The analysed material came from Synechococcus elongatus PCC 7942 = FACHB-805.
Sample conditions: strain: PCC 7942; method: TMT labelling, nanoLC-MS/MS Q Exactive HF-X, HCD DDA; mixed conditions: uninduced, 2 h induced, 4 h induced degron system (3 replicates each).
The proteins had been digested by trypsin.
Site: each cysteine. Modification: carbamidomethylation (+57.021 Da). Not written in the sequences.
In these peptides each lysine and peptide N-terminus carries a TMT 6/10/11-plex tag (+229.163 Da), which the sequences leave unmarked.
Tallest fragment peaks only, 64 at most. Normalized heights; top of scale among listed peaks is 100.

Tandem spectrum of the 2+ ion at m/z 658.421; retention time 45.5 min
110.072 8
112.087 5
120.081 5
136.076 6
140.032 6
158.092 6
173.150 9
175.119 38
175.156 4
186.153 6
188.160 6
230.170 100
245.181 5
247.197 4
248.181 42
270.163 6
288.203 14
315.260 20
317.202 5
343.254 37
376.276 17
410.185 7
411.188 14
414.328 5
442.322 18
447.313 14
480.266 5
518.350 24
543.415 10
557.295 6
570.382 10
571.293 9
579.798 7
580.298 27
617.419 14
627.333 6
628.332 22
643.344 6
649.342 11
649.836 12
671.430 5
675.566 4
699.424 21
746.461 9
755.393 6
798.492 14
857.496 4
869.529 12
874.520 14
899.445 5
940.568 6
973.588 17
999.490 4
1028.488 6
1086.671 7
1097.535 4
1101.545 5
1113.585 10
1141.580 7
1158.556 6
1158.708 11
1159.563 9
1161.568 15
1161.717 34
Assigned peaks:
- y1+, 376.276
- y2+, 447.313
- y3+, 518.350
- y4+, 617.419
- y5+, 746.461
- y6+, 874.520
- y7+, 973.588
- b1+, 343.254
- b2+, 442.322
- b3+, 570.382
- b4+, 699.424
- b5+, 798.492
- b6+, 869.529
- b7+, 940.568
- y6-NH3+, 857.496
- a1+, 315.260
- a2+, 414.328
- a4+, 671.430
- tag ion, 230.170
Suggested sequence: LVQEVAAK
How sure: 99%
Chemical formula: C54[13C]8H108N12[15N]2O16; Intensity explained: 45%; Bonds covered: 7 of 7; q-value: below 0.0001; Observed mass: 1314.827 Da
Another precursor seems to contribute: SYFQSGELR, charge 2, m/z 658.35; its peaks: y1+ 175.119, y2+ 288.203, b2+ 480.266, b3+ 627.333, b4+ 755.393, b6+ 899.445, y8+ 999.490, b7+ 1028.488, b8+ 1141.580